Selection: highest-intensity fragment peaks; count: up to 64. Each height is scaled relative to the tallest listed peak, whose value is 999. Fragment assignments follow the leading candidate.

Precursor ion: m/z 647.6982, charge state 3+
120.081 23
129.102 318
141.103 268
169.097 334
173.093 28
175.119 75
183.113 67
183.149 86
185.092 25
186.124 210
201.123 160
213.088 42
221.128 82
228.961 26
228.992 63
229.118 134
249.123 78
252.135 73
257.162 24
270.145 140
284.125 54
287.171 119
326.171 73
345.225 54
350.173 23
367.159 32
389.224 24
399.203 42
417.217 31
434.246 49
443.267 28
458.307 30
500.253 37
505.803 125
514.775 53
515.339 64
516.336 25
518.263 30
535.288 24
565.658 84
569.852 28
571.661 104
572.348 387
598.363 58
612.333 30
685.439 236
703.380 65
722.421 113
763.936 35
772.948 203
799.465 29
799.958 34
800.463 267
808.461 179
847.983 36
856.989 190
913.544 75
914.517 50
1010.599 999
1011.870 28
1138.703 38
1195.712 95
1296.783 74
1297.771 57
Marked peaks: 120.081 F immonium, 141.103 PA-CO internal, 169.097 PA internal, 173.093 AT internal, 175.119 y1, 185.092 DP-CO internal, 186.124 GK internal, 201.123 a2, 213.088 DP internal, 221.128 TF-CO internal, 229.118 b2, 249.123 TF internal, 252.135 PAT-H2O internal, 257.162 y2-NH3, 270.145 PAT internal, 284.125 DPA internal, 287.171 TGK internal, 326.171 b3, 345.225 y3, 350.173 TFT internal, 417.217 PATF internal, 458.307 y4, 505.803 y10²⁺, 514.775 b10²⁺, 518.263 PATFT internal, 569.852 y11²⁺, 571.661 y17³⁺, 572.348 y6, 598.363 y12²⁺, 685.439 y7, 722.421 y14²⁺, 763.936 y15-H2O²⁺, 772.948 y15²⁺, 799.465 y16-H2O²⁺, 799.958 y16-NH3²⁺, 800.463 y8, 808.461 y16²⁺, 847.983 y17-H2O²⁺, 856.989 y17²⁺, 913.544 y9, 1010.599 y10, 1138.703 y11, 1195.712 y12
Sequence: IDPATFTGKPIDLGGLAVR
How sure: 0.99
Also possible: n/a
Modifications: none
Monoisotopic mass: 1940.0731 Da
Precursor error: -0.2 ppm
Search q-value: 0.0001
Observed mass: 1940.073 Da

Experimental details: Sample conditions: organism: Metallosphaera javensis; material: whole cells; treatment: none (host monoculture). enzyme=trypsin. Mass spectrometer Orbitrap Exploris 480, fragmentation HCD.